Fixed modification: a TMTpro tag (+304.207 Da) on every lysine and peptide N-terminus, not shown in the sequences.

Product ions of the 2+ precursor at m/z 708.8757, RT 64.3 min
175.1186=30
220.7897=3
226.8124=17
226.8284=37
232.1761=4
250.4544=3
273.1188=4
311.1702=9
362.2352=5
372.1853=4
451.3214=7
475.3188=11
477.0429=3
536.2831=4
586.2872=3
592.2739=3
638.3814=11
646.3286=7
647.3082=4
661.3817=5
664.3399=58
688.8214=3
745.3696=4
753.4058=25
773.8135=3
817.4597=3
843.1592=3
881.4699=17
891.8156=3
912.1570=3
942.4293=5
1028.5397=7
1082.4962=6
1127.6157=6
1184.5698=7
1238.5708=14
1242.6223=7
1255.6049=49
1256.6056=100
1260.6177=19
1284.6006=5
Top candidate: GIYDQFVN[Deamidated]R
ID confidence: 0.99
Competing matches: none close
Mods: deamidation on N8 | Calculated monoisotopic mass: 1415.7370 Da | Matched intensity: 38% | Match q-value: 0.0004 | Order not fixed by the main ion series: none
Annotated peaks: 664.3399 y5+, 175.1186 y1+, 753.4058 b4+, 881.4699 b5+, 638.3814 b3+, 475.3188 b2+, 1242.6223 b8+, 1028.5397 b6+, 1127.6157 b7+, 362.2352 b1+, 942.4293 y7+, 536.2831 y4+, 273.1188 y2-NH3+, 372.1853 y3-NH3+, 647.3082 y5-NH3+

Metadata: Digestion: trypsin. Spectrometer: Orbitrap Fusion Lumos.